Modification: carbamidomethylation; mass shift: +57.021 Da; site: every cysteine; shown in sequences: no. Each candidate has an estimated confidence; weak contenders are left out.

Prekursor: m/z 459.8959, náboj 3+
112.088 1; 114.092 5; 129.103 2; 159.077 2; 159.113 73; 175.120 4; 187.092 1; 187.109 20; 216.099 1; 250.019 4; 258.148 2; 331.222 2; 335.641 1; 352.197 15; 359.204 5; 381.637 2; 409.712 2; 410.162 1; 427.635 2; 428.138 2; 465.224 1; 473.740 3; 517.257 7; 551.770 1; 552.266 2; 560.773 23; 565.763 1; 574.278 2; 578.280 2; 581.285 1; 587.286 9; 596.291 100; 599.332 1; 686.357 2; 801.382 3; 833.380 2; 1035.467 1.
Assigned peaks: 112.09 imm(R-NH3), 159.08 int AS, 159.11 a2, 175.12 y1, 187.11 b2, 216.10 int SQ, 258.15 b3, 352.20 y6++, 359.20 y3, 409.71 y7++, 465.22 y8-NH3++, 473.74 y8++, 517.26 y9++, 551.77 y10-H2O++, 552.27 y10-H2O++ M+1, 560.77 y10++, 587.29 y11-H2O++, 596.29 y11++, 599.33 y5-NH3, 686.36 y6-NH3, 801.38 y7-NH3
Potential peptides:
#1 SVASSQDSTRPSR (0.99)
PTMs: none
Elemental formula: C53H92N20O23
Monoisotopic mass: 1376.6644 Da
Mass error: +1.1 ppm
Matched intensity: 90%
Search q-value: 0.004
Neutral mass: 1376.666 Da
Cleavage: one end was not made by the enzyme
Residues the ladder does not order: S1-V2, S8-R10, P11-S12

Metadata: Sample from Mus musculus. The study looks for post-translational modifications on mouse protamine 1 to begin to understand the role of conserved non-arginine residues in sperm DNA compaction. Acid-extracted sperm protein was gel-separated, and the protamine band was digested with three different proteases, each analysed separately by LC-MS/MS. Acid-extracted sperm protein, SDS-PAGE; P1/P2 band excised, reduced, alkylated, digested with trypsin, chymotrypsin or Lys-C; nanoLC C18 on Q Exactive, data-dependent top-15, Orbitrap MS/MS. Sample conditions: material: sperm; extract: acid-extracted protein, gel band of protamine 1 and 2. The protease here was trypsin. Instrument | Q Exactive.